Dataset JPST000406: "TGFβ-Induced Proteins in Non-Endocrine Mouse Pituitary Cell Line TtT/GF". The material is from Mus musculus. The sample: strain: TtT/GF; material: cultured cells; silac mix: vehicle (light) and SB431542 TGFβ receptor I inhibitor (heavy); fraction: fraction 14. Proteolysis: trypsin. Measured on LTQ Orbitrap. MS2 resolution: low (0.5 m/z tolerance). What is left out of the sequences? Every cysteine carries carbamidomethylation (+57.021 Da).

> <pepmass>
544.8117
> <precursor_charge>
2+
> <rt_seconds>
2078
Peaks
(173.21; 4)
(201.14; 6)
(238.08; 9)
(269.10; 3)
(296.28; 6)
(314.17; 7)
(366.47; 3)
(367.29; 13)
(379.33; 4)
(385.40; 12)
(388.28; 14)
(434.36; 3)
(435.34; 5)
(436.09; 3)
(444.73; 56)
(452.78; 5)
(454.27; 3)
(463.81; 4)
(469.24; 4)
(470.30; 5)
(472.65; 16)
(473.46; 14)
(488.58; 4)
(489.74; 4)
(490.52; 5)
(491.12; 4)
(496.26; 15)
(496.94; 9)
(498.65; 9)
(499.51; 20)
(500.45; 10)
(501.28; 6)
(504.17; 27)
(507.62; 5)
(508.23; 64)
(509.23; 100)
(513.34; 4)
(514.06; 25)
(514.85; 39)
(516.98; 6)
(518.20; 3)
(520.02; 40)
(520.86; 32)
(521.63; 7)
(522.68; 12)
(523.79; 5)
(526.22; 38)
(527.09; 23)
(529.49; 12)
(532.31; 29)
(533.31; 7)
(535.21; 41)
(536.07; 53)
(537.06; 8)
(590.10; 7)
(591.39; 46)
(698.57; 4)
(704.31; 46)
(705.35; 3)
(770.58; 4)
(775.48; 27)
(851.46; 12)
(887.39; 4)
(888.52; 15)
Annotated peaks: y2+ (238.08), y5+ (591.39), y6+ (704.31), y7+ (775.48), y7++ (388.28), y8+ (888.52), y8++ (444.73), b2+ (201.14), b3+ (314.17), b4+ (385.40), b8+ (851.46), b3-H2O+ (296.28), a2+ (173.21), y3+ or b4-H2O+ (367.29), p-H2O++ (536.07), y6+ M+1 (705.35)
Assignment: SILALSHEGR[+6.0201], very strong, 99%
Calculated monoisotopic mass: 1087.6081 Da
Precursor mass error: +0.7 ppm
Backbone bonds with an ion: 5 of 9
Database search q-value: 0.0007
Precursor neutral mass: 1087.609 Da
Residues whose order the peaks leave open: S1-I2, S6-E8, G9-R10